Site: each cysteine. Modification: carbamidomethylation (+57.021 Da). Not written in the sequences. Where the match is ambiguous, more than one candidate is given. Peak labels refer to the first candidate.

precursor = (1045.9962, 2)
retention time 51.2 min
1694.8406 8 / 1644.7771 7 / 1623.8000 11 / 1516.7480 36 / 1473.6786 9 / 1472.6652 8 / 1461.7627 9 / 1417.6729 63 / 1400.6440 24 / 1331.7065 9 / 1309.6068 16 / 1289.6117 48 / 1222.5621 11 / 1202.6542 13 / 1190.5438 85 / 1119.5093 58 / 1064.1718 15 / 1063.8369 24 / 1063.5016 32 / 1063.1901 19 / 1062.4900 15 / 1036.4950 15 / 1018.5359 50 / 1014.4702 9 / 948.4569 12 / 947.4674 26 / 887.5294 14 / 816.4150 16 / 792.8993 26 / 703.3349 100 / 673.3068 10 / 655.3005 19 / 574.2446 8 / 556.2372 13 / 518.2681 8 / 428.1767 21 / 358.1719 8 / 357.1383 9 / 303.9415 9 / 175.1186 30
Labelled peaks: y1 +R 175.12, y5 518.27, y11 1222.56, y12 +S 1309.61, y12^2 655.30, y13 +Y 1472.67, y13+i 1473.68
Candidate: AYSSPLYSDQQYAVSAANR, probability 0.85
PTMs: none | Calculated mass: 2089.9705 Da | Mass error: +3.5 ppm | Explained intensity: 11% | Bond coverage: 5 of 18 | Source protein: SH3 and cysteine-rich domain-containing protein 3 (Stac3, Q8BZ71) | Taxon: Mus musculus | Observed mass: 2089.978 Da

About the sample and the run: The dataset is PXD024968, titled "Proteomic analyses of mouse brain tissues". The sample was sourced from Mus musculus. The enzyme used for digestion was trypsin. Tandem mass spectra were obtained on Q Exactive HF by means of HCD fragmentation.